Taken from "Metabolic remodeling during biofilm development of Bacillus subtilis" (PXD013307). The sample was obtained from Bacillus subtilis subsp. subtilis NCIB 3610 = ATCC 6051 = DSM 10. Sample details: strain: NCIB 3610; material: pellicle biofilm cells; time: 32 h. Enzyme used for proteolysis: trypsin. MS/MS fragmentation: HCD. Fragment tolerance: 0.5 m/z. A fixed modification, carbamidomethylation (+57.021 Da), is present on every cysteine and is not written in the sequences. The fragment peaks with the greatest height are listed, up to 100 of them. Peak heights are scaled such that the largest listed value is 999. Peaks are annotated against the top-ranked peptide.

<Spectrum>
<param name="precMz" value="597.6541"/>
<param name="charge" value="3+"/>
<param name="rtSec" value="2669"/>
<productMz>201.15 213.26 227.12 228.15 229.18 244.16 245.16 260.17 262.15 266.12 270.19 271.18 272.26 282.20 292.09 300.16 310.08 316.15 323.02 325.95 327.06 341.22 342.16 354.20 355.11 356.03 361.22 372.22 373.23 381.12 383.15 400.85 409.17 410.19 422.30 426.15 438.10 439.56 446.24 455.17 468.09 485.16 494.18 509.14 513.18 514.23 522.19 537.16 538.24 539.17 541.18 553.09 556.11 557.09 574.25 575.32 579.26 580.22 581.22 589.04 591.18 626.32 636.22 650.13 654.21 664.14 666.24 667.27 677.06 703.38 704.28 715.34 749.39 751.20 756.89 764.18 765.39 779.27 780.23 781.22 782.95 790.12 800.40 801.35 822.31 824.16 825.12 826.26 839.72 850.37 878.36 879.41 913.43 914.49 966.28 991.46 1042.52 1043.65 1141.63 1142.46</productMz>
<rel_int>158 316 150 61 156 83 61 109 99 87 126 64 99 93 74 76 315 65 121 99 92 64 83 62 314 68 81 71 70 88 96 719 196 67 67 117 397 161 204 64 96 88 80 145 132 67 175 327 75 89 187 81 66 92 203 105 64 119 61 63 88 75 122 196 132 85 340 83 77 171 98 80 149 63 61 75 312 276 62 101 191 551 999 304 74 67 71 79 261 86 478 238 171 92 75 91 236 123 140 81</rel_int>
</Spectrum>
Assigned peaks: 260.17 (y2 +LK); 446.24 (y3 +W); 574.25 (y4 +Q); 703.38 (y5 +E); 800.40 (y6 +P); 400.85 (y6++); 913.43 (y7 +L); 1042.52 (y8 +E); 1141.63 (y9 +V); 790.12 (y13++); 839.72 (y14++ +V); 213.26 (b2 +IV); 522.19 (b5 +DGH); 749.39 (b7 +QV); 878.36 (b8 +E); 991.46 (b9 +L); 626.32 (y10-H2O++); 310.08 (b3-H2O); 300.16 (a3); 494.18 (a5); 704.28 (y5 M+1); 801.35 (y6 M+1); 879.41 (b8 M+1); 914.49 (y7 M+1); 1043.65 (y8 M+1); 1142.46 (y9 M+1)
Top hit: IVDGHQVELPEQWLK [very strong, 99%]
Elemental formula: C82H127N21O24
Monoisotopic mass: 1789.9363 Da
Error: +2.3 ppm
Organism: Bacillus subtilis
Residues the ladder does not order: D3-H5, L14-K15